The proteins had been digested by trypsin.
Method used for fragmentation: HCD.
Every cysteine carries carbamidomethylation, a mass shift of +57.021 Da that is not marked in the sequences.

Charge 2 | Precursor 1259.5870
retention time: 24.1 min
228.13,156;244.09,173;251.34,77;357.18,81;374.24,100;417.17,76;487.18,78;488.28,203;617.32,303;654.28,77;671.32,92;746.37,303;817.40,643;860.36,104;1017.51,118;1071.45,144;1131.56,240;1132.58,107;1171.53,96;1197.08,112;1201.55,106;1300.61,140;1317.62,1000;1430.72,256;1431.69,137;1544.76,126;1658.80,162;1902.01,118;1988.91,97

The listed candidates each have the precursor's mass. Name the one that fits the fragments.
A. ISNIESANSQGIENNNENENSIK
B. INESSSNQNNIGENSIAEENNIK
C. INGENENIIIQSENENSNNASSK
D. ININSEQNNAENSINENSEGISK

Best fit: B
How many b and y ions match? 0 for A, 15 for B, 1 for C and 1 for D.

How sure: confident, 99%
Fragment annotation:
b2	228.13
NE internal	244.09
b3	357.18
y3	374.24
SSNQ internal	417.17
EENN internal	487.18
y4	488.28
y5	617.32
y6	746.37
y7	817.40
b8	860.36
y9	1017.51
b10-NH3	1071.45
y10	1131.56
b11	1201.55
y12-NH3	1300.61
y12	1317.62
y13	1430.72
y14	1544.76
y15	1658.80